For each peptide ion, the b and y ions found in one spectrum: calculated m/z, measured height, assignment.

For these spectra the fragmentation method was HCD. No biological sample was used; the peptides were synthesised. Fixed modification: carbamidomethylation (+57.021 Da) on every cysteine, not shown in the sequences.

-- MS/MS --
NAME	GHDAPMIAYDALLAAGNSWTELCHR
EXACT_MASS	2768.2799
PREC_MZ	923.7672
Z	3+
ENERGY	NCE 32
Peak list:
175.119  310 "y1"
195.088  689 "b2"
310.115  839 "b3"
312.178  240 "y2"
361.668  60 "b7++"
381.152  729 "b4"
397.187  270 "b8++"
408.195  50 "y6++"
472.209  320 "y3"
478.204  40 "b5"
478.718  160 "b9++"
501.235  60 "y7++"
536.232  649 "b10++"
544.751  70 "y8++"
571.750  599 "b11++"
585.293  300 "y4"
601.772  60 "y9++"
609.245  210 "b6"
628.292  300 "b12++"
630.283  90 "y10++"
665.802  130 "y11++"
684.834  110 "b13++"
701.320  100 "y12++"
714.335  300 "y5"
720.353  40 "b14++"
722.329  490 "b7"
757.862  100 "y13++"
793.366  579 "b8"
814.404  50 "y14++"
815.383  599 "y6"
956.429  90 "b9"
988.968  30 "y17++"
1001.462  380 "y7"
1024.486  60 "y18++"
1028.483  50 "b20++"
1071.456  170 "b10"
1081.028  40 "y19++"
1088.494  350 "y8"
1142.494  689 "b11"
1146.549  40 "y20++"
1195.075  100 "y21++"
1202.537  300 "y9"
1230.594  60 "y22++"
1255.578  500 "b12"
1259.559  999 "y10"
1288.107  30 "y23++"
1330.596  779 "y11"
1368.662  110 "b13"
1401.633  849 "y12"
1439.699  100 "b14"
1510.736  40 "b15"
1514.717  360 "y13"
1627.801  100 "y14"
1698.838  60 "y15"
1813.865  40 "y16"

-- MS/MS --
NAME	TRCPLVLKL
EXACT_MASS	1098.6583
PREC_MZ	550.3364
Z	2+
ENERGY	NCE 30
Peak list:
132.102  50 "y1"
258.156  20 "b2"
260.197  310 "y2"
314.665  60 "b5++"
364.200  60 "b6++"
373.281  110 "y3"
418.187  20 "b3"
420.742  20 "b7++"
484.789  30 "b8++"
628.324  160 "b5"
727.392  719 "b6"
840.476  999 "b7"
842.517  20 "y7"
968.571  20 "b8"

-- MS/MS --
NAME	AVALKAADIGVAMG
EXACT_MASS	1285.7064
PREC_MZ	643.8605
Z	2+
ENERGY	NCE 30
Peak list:
171.113  140 "b2"
207.080  420 "y2"
242.150  140 "b3"
278.117  170 "y3"
355.234  70 "b4"
370.719  20 "b8++"
377.185  10 "y4"
427.261  20 "b9++"
434.207  10 "y5"
455.771  250 "b10++"
483.329  20 "b5"
505.306  120 "b11++"
540.824  30 "b12++"
554.366  80 "b6"
625.403  70 "b7"
740.430  180 "b8"
853.514  100 "b9"
910.536  999 "b10"
932.487  20 "y10"
1009.604  200 "b11"
1080.641  250 "b12"
1116.608  20 "y12"

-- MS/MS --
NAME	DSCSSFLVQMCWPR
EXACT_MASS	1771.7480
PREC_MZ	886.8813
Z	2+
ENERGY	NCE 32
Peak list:
175.119  170 "y1"
203.066  50 "b2"
272.172  360 "y2"
363.097  100 "b3"
458.251  230 "y3"
545.270  40 "y8++"
618.282  260 "y4"
684.229  40 "b6"
749.322  430 "y5"
797.313  40 "b7"
877.381  999 "y6"
976.449  809 "y7"
1089.533  819 "y8"
1236.602  330 "y9"
1323.634  260 "y10"
1410.666  210 "y11"

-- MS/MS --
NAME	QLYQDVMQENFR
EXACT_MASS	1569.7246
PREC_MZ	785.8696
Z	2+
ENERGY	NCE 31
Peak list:
175.119  120 "y1"
242.150  360 "b2"
322.187  90 "y2"
405.213  280 "b3"
436.230  220 "y3"
533.272  20 "b4"
565.273  250 "y4"
648.299  30 "b5"
693.331  410 "y5"
747.367  10 "b6"
824.372  999 "y6"
923.440  649 "y7"
1038.467  939 "y8"
1166.526  589 "y9"
1329.589  919 "y10"
1442.673  50 "y11"

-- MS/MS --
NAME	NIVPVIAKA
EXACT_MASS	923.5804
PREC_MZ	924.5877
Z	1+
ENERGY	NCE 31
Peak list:
218.150  120 "y2"
228.134  609 "b2"
289.187  160 "y3"
327.203  450 "b3"
402.271  190 "y4"
424.255  170 "b4"
523.324  100 "b5"
598.392  999 "y6"
636.408  120 "b6"
697.461  110 "y7"
707.445  120 "b7"